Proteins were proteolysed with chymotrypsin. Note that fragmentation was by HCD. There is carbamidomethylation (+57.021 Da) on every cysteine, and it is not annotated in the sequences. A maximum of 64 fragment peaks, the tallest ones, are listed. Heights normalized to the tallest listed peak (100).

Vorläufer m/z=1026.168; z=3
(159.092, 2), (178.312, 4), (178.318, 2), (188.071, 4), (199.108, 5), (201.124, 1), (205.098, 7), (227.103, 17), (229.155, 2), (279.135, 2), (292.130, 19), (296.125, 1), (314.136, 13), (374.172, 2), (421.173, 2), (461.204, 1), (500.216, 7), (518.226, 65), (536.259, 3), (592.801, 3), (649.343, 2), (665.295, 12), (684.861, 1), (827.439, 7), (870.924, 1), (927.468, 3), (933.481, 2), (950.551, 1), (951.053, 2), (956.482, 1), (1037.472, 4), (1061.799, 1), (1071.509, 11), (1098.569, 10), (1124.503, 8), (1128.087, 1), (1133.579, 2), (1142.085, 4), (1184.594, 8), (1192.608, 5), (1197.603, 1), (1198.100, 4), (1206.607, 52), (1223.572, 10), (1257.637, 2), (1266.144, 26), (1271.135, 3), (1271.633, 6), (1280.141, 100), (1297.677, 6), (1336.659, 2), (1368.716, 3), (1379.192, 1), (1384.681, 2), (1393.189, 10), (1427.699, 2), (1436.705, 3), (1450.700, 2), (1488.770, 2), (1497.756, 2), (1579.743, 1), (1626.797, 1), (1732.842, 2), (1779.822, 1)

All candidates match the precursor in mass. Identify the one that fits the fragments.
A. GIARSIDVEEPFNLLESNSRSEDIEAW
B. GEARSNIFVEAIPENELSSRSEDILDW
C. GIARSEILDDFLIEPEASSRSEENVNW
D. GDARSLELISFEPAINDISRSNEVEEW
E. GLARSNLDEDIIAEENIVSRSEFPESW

E, that is, GLARSNLDEDIIAEENIVSRSEFPESW.

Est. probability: 0.99
Fragment assignments:
| m/z | ion |
|---|---|
| 205.098 | y1 |
| 292.130 | y2 |
| 421.173 | y3 |
| 518.226 | y4 |
| 665.295 | y5 |
| 1037.472 | y8 |
| 1124.503 | y9 |
| 1223.572 | y10 |
| 1336.659 | y11 |
| 1450.700 | y12 |
| 1579.743 | y13 |
| 1779.822 | y15 |
| 827.439 | b8 |
| 956.482 | b9 |
| 1071.509 | b10 |
| 536.259 | b10²⁺ |
| 1184.594 | b11 |
| 592.801 | b11²⁺ |
| 1297.677 | b12 |
| 649.343 | b12²⁺ |
| 1368.716 | b13 |
| 684.861 | b13²⁺ |
| 1497.756 | b14 |
| 1626.797 | b15 |
| 870.924 | b16²⁺ |
| 927.468 | b17²⁺ |
| 1098.569 | b20²⁺ |
| 1142.085 | b21²⁺ |
| 1206.607 | b22²⁺ |
| 1280.141 | b23²⁺ |
| 1393.189 | b25²⁺ |
| 1436.705 | b26²⁺ |
| 500.216 | y4-H2O |
| 1133.579 | b21-NH3²⁺ |
| 1197.603 | b22-H2O²⁺ |
| 1198.100 | b22-NH3²⁺ |
| 1271.135 | b23-H2O²⁺ |
| 1271.633 | b23-NH3²⁺ |
| 1384.681 | b25-NH3²⁺ |
| 1427.699 | b26-H2O²⁺ |
| 199.108 | internal PE-CO |
| 227.103 | internal PE |
| 296.125 | internal PES-H2O |
| 314.136 | internal PES |
| 374.172 | internal EFP |
| 461.204 | internal SEFP |
| 159.092 | W immonium |